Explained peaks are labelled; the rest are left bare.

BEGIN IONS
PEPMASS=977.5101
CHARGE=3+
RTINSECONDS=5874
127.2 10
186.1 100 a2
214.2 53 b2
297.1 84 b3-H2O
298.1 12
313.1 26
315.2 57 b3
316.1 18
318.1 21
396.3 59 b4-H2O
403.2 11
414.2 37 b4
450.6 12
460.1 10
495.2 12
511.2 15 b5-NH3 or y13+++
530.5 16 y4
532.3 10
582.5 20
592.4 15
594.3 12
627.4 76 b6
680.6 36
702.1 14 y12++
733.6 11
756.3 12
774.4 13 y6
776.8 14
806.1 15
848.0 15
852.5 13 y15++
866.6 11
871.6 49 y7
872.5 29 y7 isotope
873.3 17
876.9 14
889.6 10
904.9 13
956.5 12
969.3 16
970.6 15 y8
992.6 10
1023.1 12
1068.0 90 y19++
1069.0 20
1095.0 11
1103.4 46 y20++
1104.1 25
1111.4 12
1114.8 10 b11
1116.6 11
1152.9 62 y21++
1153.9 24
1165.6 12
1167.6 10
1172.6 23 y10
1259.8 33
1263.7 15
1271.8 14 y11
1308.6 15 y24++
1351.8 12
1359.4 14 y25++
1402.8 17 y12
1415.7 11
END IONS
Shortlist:
  (+57.02)-GVTVNVVAPGYIATEMVMAVPEDIRNK, more likely than not, 75%
Neutral mass: 2929.508 Da

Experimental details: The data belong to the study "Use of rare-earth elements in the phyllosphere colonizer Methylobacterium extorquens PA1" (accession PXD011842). The sample comes from Methylorubrum extorquens PA1. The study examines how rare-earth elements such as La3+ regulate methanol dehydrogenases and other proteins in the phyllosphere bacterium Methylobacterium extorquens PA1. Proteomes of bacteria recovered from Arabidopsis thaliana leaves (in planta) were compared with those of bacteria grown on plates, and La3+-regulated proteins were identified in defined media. Experimental condition: strain: PA1; material: bacterial cells. Proteins were cut into peptides with trypsin. Spectra were acquired by HCD fragmentation; the instrument was Orbitrap Fusion. MS2 resolution: low (0.5 m/z tolerance).